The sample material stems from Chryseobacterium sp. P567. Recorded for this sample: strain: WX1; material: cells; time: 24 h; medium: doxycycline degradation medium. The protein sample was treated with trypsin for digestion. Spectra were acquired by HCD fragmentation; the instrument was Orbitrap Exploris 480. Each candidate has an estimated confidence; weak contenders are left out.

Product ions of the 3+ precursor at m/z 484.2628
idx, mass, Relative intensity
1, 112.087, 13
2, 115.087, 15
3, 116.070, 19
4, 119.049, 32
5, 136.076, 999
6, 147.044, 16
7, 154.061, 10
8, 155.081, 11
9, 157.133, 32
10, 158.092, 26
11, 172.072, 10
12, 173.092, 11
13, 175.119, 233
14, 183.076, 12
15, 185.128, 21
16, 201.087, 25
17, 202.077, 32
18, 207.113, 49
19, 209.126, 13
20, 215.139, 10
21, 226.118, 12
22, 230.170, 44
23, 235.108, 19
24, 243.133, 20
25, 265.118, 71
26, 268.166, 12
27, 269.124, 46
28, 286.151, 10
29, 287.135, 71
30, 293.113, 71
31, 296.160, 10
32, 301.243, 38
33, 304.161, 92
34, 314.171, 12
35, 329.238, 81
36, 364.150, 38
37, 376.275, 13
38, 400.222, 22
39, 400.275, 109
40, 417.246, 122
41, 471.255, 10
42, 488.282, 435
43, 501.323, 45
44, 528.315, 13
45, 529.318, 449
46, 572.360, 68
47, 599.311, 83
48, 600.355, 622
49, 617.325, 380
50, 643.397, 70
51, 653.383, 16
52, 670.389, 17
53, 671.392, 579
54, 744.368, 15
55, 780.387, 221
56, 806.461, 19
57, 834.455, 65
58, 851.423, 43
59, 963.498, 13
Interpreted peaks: y(1) (175.119), y(2) (304.161), y(3) (417.246), y(3) 2+ (209.126), y(4) (488.282), y(5) (617.325), y(6) (780.387), y(7) (851.423), b(1) (329.238), b(2) (400.275), b(3) (529.318), b(4) (600.355), b(5) (671.392), b(6) (834.455), b(7) (963.498), y(1)-NH3 (158.092), y(2)-H2O (286.151), y(2)-NH3 (287.135), y(3)-NH3 (400.222), y(4)-NH3 (471.255), y(5)-H2O (599.311), b(5)-H2O (653.383), a(1) (301.243), a(3) (501.323), a(4) (572.360), a(5) (643.397), a(6) (806.461), internal-AI-CO (157.133), internal-AE-CO (173.092), internal-AE-H2O (183.076), internal-AI (185.128), internal-AE (201.087), internal-AY-CO (207.113), internal-IE-CO (215.139), internal-AY (235.108), internal-IE (243.133), internal-YE-CO (265.118), internal-YE (293.113), internal-EAI-H2O (296.160), internal-EAI (314.171), internal-AYE (364.150), imm R-NH3 (112.087), imm Y (136.076), whole tag (230.170)
Possible sequences:
1. [TMT6plex]-VAEAAYEAIER [0.99]
Molecular formula: C61[13C]4H104N15[15N]O21; Theoretical neutral mass: 1449.7666 Da; Matched intensity: 95%; Cleavages seen: 10 of 10; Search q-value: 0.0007; Order not fixed by the main ion series: none